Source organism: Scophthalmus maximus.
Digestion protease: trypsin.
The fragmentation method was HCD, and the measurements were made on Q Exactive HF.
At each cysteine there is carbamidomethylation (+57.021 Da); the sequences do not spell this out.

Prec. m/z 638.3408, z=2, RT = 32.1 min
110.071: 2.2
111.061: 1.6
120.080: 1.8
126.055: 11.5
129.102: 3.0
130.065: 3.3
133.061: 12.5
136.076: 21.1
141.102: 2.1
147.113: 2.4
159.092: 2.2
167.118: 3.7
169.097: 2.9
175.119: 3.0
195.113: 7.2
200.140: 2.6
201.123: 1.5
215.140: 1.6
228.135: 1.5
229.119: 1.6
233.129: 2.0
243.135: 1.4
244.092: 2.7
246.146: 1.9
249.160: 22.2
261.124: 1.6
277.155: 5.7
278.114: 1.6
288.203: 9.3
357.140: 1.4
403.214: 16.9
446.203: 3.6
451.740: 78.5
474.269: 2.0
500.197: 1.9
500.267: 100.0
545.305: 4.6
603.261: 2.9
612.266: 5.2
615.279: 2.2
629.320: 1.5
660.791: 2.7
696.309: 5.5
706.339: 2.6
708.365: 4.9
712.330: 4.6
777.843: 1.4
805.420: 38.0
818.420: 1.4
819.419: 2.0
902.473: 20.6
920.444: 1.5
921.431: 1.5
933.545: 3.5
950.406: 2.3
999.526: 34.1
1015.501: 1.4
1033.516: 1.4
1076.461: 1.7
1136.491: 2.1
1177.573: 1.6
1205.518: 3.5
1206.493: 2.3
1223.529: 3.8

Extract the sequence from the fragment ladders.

Taking the precursor at m/z 638.3408 with its charge of 2+, we get a neutral mass of 1274.667 Da.

Start at 19.018 (water plus a proton) and follow the y series from the C-terminus:
y1 175.119: +156.101 = R
y2 288.203: +113.084 = L/I
y 474.269: +186.066 = a mass that would fit W, or A + D, or E + G
y 545.305: +71.036 = A
y 708.365: +163.060 = Y
y 805.420: +97.055 = P
y 902.473: +97.053 = P
y 999.526: +97.053 = P
What is left from the last y ion to MH+: 276.15 = a mass that would fit L/I + Y

Sequence with mass gaps: (276.15 Da)PPPYA(186.066 Da)LR. Mass does not tell L from I, so L stands for either.

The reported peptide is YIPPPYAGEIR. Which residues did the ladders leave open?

YI weighs 276.147, for the gap of 276.15.
GE weighs 186.064, for the gap of 186.066.
Whole peptide: calculated 1274.666 Da, measured 1274.667.

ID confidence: very strong
Explained peaks: 175.119 y1, 288.203 y2, 474.269 y4, 545.305 y5, 708.365 y6, 805.420 y7, 403.214 y7++, 902.473 y8, 451.740 y8++, 999.526 y9, 500.267 y9++, 277.155 b2, 249.160 a2, 167.118 internal PP-CO, 195.113 internal PP, 215.140 internal EI-CO, 233.129 internal PY-CO, 243.135 internal EI, 261.124 internal PY, 615.279 internal PPYAGE, 136.076 Imm-Y